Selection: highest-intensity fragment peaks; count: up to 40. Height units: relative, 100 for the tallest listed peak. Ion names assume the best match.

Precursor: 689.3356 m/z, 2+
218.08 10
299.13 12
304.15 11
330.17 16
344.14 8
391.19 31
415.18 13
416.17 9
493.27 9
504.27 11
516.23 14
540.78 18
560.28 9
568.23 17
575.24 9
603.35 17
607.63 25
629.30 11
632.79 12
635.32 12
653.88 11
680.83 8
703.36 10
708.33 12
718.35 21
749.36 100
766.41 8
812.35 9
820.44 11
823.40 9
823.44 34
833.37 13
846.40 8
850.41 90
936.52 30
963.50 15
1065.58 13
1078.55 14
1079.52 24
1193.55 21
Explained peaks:
391.19 → y(3)
504.27 → y(4)
635.32 → y(5)
749.36 → y(6)
850.41 → y(7)
963.50 → y(8)
1193.55 → y(10)
632.79 → y(11) 2+
415.18 → b(4)
833.37 → y(7)-NH3
680.83 → parent-NH3 2+
330.17 → int(DIT)
344.14 → int(DDI)
Match: IADDITNMISER
Posterior probability: 99%
Molecular formula: C56H96N16O22S | Calculated monoisotopic mass: 1376.6606 Da | Precursor mass error: -2.9 ppm | Share of listed intensity explained: 48% | Backbone bonds with an ion: 8 of 11 | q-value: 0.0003 | Order not shown by the fragments: S10-R12
Probably co-isolated: LAEEIGYPVM[Oxidation]IK [z=2] - y(5) 603.35, y(6) 766.41, y(7) 823.44, y(8) 936.52

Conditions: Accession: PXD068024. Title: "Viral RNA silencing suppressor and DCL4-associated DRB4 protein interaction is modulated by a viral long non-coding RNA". Sample from Nicotiana benthamiana. Recorded for this sample: material: leaf; treatment: TurboID-EYFP-p14 (bait); extract: streptavidin enrichment of biotinylated proteins; dose: 200 µM biotin; time: 40 h post-infiltration plus 6 h biotin; method: timsTOF Pro 2, DDA. Digested with trypsin.